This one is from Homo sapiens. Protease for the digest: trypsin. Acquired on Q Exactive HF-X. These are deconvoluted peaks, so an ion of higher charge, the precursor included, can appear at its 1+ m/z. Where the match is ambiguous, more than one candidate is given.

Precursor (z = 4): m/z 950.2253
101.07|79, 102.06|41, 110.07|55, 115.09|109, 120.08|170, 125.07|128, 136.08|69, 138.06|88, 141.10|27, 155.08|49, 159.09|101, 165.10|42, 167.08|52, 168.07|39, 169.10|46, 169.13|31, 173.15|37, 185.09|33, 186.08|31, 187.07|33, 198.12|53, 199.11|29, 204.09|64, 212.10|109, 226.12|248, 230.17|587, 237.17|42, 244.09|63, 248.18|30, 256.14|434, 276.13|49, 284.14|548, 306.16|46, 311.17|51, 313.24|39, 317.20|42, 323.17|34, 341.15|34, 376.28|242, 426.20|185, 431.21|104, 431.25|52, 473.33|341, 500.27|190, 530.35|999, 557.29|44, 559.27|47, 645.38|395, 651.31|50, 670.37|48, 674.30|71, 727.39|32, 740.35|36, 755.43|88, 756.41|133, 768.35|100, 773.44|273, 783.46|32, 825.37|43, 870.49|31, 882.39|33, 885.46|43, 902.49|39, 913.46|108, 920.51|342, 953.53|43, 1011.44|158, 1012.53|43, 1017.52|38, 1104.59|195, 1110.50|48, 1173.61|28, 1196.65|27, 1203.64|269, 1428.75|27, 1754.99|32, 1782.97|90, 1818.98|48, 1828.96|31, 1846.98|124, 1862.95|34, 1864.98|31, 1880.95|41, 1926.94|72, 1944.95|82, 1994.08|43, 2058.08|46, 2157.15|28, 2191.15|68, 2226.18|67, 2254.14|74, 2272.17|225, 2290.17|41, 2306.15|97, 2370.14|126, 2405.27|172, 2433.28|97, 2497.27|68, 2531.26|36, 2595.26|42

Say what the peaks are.
y_3 = 530.35; cleaved tag = 230.17; internal-PW = 284.14; internal-PW-CO = 256.14; y_4 = 645.38; y_6 = 920.51; y_2 = 473.33; y_5 = 773.44; y_8 = 1203.64; internal-PQ = 226.12; y_1 = 376.28; b_19-H3PO4 = 2272.17; b_3-H3PO4 = 500.27; internal-PNVD = 426.20; F immonium = 120.08; b_8 = 1011.44; y_5-NH3 = 756.41; b_19 = 2370.14; b_15-H3PO4 = 1846.98; internal-PN = 212.10; b_8-H3PO4 = 913.46; internal-PWF = 431.21; W immonium = 159.09; b_5 = 768.35; b_19-CH4SO = 2306.15; y_5-H2O = 755.43; b_15 = 1944.95; Q immonium = 101.07; b_15-H2O = 1926.94; internal-PWFQD = 674.30; b_21-H3PO4 = 2497.27; internal-QD = 244.09; internal-PQ-CO = 198.12; b_2 = 431.25; internal-PNV = 311.17; internal-PNVDPQ = 651.31; internal-GP = 155.08; internal-FQ = 276.13; b_9 = 1110.50; b_5-H3PO4 = 670.37; internal-QPWF = 559.27; b_17-H3PO4 = 2058.08; b_4-H3PO4 = 557.29; b_9-H3PO4 = 1012.53; b_6 = 825.37; b_1 = 317.20; b_21 = 2595.26; y_2^2+ = 237.17; E immonium = 102.06; b_15-CH4SO = 1880.95; y_6-H2O = 902.49; b_21-CH4SO = 2531.26; a_5 = 740.35; internal-DPQ = 341.15; internal-PQP = 323.17; b_7 = 882.39; internal-GE = 187.07; b_6-H3PO4 = 727.39; b_18-H3PO4 = 2157.15; y_10 = 1428.75

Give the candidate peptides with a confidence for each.
- (tmt)-SNS(ph)GLGGEVSGVM(ox)SK(tmt)PNVDPQPWFQDGPK(tmt) (prob. 99%)

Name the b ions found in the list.
b1, b2, b5, b6, b7, b8, b9, b15, b19 and b21.

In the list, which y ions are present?
y1, y2, y3, y4, y5, y6, y8 and y10.

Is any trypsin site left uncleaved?
There are none.